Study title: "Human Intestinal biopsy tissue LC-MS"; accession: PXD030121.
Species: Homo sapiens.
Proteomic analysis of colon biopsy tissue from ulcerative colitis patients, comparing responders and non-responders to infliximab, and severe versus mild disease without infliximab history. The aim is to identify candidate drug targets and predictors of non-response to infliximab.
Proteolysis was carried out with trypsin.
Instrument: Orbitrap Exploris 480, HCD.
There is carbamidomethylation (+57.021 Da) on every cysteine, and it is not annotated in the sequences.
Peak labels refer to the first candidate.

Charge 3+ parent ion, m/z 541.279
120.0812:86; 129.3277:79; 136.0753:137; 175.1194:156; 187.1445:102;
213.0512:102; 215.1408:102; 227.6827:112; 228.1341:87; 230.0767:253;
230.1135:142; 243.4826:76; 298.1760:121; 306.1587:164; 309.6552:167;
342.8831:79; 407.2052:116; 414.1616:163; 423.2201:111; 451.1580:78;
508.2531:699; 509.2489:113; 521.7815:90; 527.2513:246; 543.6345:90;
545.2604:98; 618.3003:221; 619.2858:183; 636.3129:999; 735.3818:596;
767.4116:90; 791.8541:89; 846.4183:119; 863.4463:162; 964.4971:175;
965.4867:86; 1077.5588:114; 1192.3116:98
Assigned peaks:
175.1194	y(1)
306.1587	y(2)
407.2052	y(3)
508.2531	y(4)
636.3129	y(5)
735.3818	y(6)
863.4463	y(7)
964.4971	y(8)
1077.5588	y(9)
230.0767	b(2)
545.2604	b(5)
618.3003	y(5)-H2O
619.2858	y(5)-NH3
309.6552	y(5)-H2O 2+
846.4183	y(7)-NH3
423.2201	y(7)-H2O 2+
213.0512	b(2)-NH3
414.1616	b(4)-H2O
527.2513	b(5)-H2O
187.1445	internal-TL-CO
215.1408	internal-TL
228.1341	internal-QV
230.1135	internal-TQ
Best hit: DNTTLLTQVQTTMR [99%]
Modifications: none
Backbone bonds with an ion: 10 of 13
Protein match: Dynactin subunit 2 (DCTN2, Q13561)
Organism: Homo sapiens